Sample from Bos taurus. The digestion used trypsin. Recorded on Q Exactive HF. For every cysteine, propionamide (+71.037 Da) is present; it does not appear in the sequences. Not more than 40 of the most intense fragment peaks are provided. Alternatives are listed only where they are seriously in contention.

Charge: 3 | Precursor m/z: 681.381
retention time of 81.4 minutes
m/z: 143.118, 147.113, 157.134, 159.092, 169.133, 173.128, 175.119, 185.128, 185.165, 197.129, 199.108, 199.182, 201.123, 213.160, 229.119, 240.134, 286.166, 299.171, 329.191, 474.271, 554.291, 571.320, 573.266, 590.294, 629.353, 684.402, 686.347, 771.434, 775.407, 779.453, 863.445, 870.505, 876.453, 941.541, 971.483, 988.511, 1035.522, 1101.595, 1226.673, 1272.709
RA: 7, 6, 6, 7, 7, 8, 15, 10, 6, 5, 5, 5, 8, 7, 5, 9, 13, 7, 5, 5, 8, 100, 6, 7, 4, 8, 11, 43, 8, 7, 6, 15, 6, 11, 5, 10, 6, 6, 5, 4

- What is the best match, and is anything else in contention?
  ALNAGYILN(+0.98)GLAVSIPGLER
ID confidence: 0.95

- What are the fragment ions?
  157.134: a2, 173.128: SI-CO internal, 175.119: y1, 185.128: b2, 201.123: SI internal, 229.119: LN(+0.98) internal, 286.166: y5++, 299.171: b3, 474.271: y4, 554.291: y5-NH3, 571.320: y5, 573.266: b6-NH3, 590.294: b6, 684.402: y6, 686.347: b7-NH3, 771.434: y7, 870.505: y8, 941.541: y9, 971.483: b10-NH3, 988.511: b10, 1101.595: b11, 1226.673: y12